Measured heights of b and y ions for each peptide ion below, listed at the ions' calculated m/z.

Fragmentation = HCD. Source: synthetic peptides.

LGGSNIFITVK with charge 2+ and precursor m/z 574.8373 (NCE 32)
147.113 | 26 "y1"
171.113 | 35 "b2"
228.134 | 19 "b3"
246.181 | 13 "y2"
315.166 | 8 "b4"
347.229 | 41 "y3"
429.209 | 9 "b5"
460.313 | 24 "y4"
542.293 | 4 "b6"
607.381 | 67 "y5"
689.362 | 8 "b7"
720.465 | 21 "y6"
834.508 | 24 "y7"
921.540 | 13 "y8"
978.562 | 35 "y9"
1035.583 | 100 "y10"

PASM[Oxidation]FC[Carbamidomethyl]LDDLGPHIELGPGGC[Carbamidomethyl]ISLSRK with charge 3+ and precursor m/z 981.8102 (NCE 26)
147.113 | 10 "y1"
169.097 | 43 "b2"
256.129 | 25 "b3"
403.165 | 22 "b4"
537.790 | 10 "y10++"
550.233 | 17 "b5"
566.301 | 20 "y11++"
687.364 | 8 "y13++"
729.313 | 48 "b13++"
785.855 | 15 "b14++"
850.376 | 61 "b15++"
860.962 | 30 "y16++"
889.473 | 47 "y17++"
906.918 | 30 "b16++"
935.429 | 27 "b17++"
938.375 | 11 "b8"
946.015 | 100 "y18++"
1003.528 | 37 "y19++"
1053.402 | 32 "b9"
1061.042 | 39 "y20++"
1074.572 | 45 "y10"
1117.583 | 23 "y21++"
1131.594 | 80 "y11"
1197.599 | 44 "y22++"
1244.678 | 27 "y12"
1271.133 | 53 "y23++"
1344.651 | 14 "y24++"
1373.721 | 25 "y13"
1388.167 | 24 "y25++"

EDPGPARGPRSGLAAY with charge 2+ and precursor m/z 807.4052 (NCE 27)
182.081 | 1 "y1"
245.077 | 1 "b2"
253.118 | 1 "y2"
324.155 | 1 "y3"
517.262 | 1 "b10++"
524.288 | 1 "y10++"
560.778 | 1 "b11++"
589.289 | 1 "b12++"
608.333 | 1 "y12++"
636.844 | 1 "y13++"
645.831 | 1 "b13++"
681.350 | 1 "b14++"
685.370 | 100 "y14++"
716.868 | 1 "b15++"
723.342 | 1 "b7"
742.884 | 1 "y15++"
891.468 | 1 "y9"

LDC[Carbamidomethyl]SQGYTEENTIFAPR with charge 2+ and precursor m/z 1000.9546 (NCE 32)
175.119 | 14 "y1"
229.118 | 20 "b2"
272.172 | 79 "y2"
343.209 | 64 "y3"
389.149 | 37 "b3"
476.181 | 7 "b4"
490.277 | 73 "y4"
603.361 | 25 "y5"
604.240 | 7 "b5"
661.261 | 7 "b6"
704.409 | 18 "y6"
818.452 | 32 "y7"
824.324 | 4 "b7"
925.372 | 1 "b8"
947.495 | 38 "y8"
1054.415 | 1 "b9"
1076.537 | 43 "y9"
1177.585 | 97 "y10"
1340.648 | 36 "y11"
1397.670 | 100 "y12"
1525.728 | 15 "y13"
1612.760 | 16 "y14"
1772.791 | 2 "y15"

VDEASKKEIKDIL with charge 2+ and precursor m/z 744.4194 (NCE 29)
132.102 | 1 "y1"
215.103 | 21 "b2"
245.186 | 9 "y2"
344.145 | 17 "b3"
360.213 | 1 "y3"
415.182 | 7 "b4"
444.227 | 1 "b8++"
488.308 | 13 "y4"
493.816 | 1 "y8++"
500.769 | 1 "b9++"
502.214 | 4 "b5"
537.332 | 3 "y9++"
564.817 | 34 "b10++"
572.850 | 7 "y10++"
601.392 | 5 "y5"
622.330 | 50 "b11++"
630.309 | 3 "b6"
637.372 | 29 "y11++"
678.872 | 100 "b12++"
694.885 | 15 "y12++"
730.435 | 4 "y6"
758.404 | 6 "b7"
858.529 | 8 "y7"
887.447 | 8 "b8"
986.624 | 4 "y8"
1000.531 | 14 "b9"
1073.656 | 7 "y9"
1128.626 | 5 "b10"
1144.694 | 3 "y10"
1243.653 | 5 "b11"
1273.736 | 2 "y11"
1356.737 | 1 "b12"
1388.763 | 1 "y12"

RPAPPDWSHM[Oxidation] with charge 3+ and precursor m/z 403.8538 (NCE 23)
166.053 | 20 "y1"
211.629 | 12 "b4++"
254.161 | 39 "b2"
288.615 | 5 "y4++"
303.112 | 8 "y2"
325.198 | 100 "b3"
390.144 | 13 "y3"
394.655 | 2 "y6++"
422.251 | 10 "b4"
443.182 | 19 "y7++"
478.700 | 3 "y8++"
522.754 | 15 "b9++"
576.224 | 25 "y4"
634.331 | 21 "b6"
691.250 | 24 "y5"
788.303 | 39 "y6"

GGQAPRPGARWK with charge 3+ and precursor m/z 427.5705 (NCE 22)
115.050 | 9 "b2"
243.109 | 20 "b3"
284.154 | 1 "b6++"
314.146 | 9 "b4"
357.706 | 1 "y6++"
411.199 | 1 "b5"
435.756 | 2 "y7++"
484.283 | 90 "y8++"
519.801 | 100 "y9++"
567.300 | 1 "b6"
567.799 | 1 "b11++"
583.831 | 24 "y10++"
612.341 | 1 "y11++"
617.352 | 1 "y5"
714.405 | 3 "y6"

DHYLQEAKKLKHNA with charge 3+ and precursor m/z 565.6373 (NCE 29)
204.098 | 15 "y2"
253.093 | 96 "b2"
329.153 | 2 "b5++"
341.157 | 20 "y3"
355.719 | 5 "y6++"
393.674 | 2 "b6++"
416.156 | 25 "b3"
419.767 | 6 "y7++"
455.285 | 21 "y8++"
469.252 | 5 "y4"
519.806 | 4 "y9++"
529.241 | 7 "b4"
557.288 | 11 "b9++"
582.336 | 13 "y5"
583.836 | 10 "y10++"
613.830 | 4 "b10++"
640.378 | 36 "y11++"
657.299 | 5 "b5"
677.878 | 12 "b11++"
710.431 | 13 "y6"
721.909 | 100 "y12++"
746.407 | 6 "b12++"
786.342 | 12 "b6"
790.439 | 2 "y13++"
838.526 | 5 "y7"
857.379 | 7 "b7"
909.563 | 3 "y8"

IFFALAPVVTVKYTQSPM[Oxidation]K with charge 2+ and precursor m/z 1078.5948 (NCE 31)
147.113 | 7 "y1"
261.160 | 19 "b2"
391.201 | 13 "y3"
408.228 | 29 "b3"
479.265 | 49 "b4"
592.349 | 16 "b5"
663.386 | 15 "b6"
707.339 | 6 "y6"
747.405 | 30 "y13++"
782.924 | 18 "y14++"
839.466 | 6 "y15++"
870.403 | 9 "y7"
874.984 | 4 "y16++"
948.519 | 10 "y17++"
998.498 | 12 "y8"
1097.566 | 5 "y9"
1198.614 | 15 "y10"
1297.682 | 8 "y11"
1396.750 | 5 "y12"
1493.803 | 100 "y13"
1564.840 | 30 "y14"
1677.924 | 5 "y15"

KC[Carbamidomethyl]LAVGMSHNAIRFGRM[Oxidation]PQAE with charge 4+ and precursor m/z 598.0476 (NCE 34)
148.060 | 100 "y1"
219.098 | 20 "y2"
289.133 | 27 "b2"
315.176 | 5 "b6++"
347.156 | 6 "y3"
402.217 | 12 "b3"
424.212 | 2 "b8++"
444.209 | 23 "y4"
473.254 | 35 "b4"
492.741 | 8 "b9++"
514.925 | 37 "y13+++"
543.935 | 20 "y14+++"
549.763 | 7 "b10++"
572.323 | 11 "b5"
585.281 | 38 "b11++"
587.615 | 7 "y15+++"
600.315 | 8 "b16+++"
606.623 | 31 "y16+++"
610.814 | 7 "y10++"
629.344 | 41 "b6"
639.645 | 24 "y17+++"
646.332 | 25 "y11++"
649.327 | 4 "b17+++"
663.324 | 33 "y18+++"
701.019 | 16 "y19+++"
703.354 | 67 "y12++"
724.364 | 6 "b19+++"
760.384 | 15 "b7"
771.883 | 34 "y13++"
815.399 | 41 "y14++"
847.416 | 11 "b8"
880.920 | 11 "y15++"
909.430 | 58 "y16++"
958.965 | 20 "y17++"
994.483 | 32 "y18++"